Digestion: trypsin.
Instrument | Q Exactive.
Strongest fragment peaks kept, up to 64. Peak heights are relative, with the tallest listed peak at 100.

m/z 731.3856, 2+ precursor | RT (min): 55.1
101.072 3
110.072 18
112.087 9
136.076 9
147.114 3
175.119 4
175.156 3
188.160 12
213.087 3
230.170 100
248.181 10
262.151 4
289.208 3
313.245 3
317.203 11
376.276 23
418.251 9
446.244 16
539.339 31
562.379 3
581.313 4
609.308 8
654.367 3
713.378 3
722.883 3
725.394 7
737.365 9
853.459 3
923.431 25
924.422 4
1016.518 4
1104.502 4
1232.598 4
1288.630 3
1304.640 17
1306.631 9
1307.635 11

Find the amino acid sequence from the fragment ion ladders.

In neutral form, the 2+ precursor at m/z 731.3856 has a mass of 1460.757 Da.

In the y series, reading runs from the C-terminus and begins at water plus a proton (19.018):
y1 376.276: +357.258 = K(+229.16)
y2 539.339: +163.063 = Y
y3 654.367: +115.028 = D
y4 725.394: +71.027 = A
y5 853.459: +128.065 = Q
y6 1016.518: +163.059 = Y
Difference between MH+ and the last y ion: 445.25 = possibly D + T, or E + S, after taking off the terminal +229.16 (order not shown)

Series: b; read from: N-terminus; start: a proton (1.007):
b1 317.203: +316.196 = S with the terminal +229.16
b2 446.244: +129.041 = E
b3 609.308: +163.064 = Y
b4 737.365: +128.057 = Q
b 923.431: +186.066 = possibly W, or A + D, or E + G (order not shown)
End of the b ladder to MH+ - H2O: 520.32 = possibly K(+229.16) + Y (order not shown)

Assigned peptide (+229.16)-SEYQADYK(+229.16), theoretical mass 1460.755 Da.

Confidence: 0.99
Explained peaks: 101.072: imm(Q); 136.076: imm(Y); 230.170: whole tag; 289.208: a1; 317.203: b1; 376.276: y1; 418.251: a2; 446.244: b2; 539.339: y2; 581.313: a3; 609.308: b3; 654.367: y3; 725.394: y4; 737.365: b4; 853.459: y5; 923.431: b6; 1016.518: y6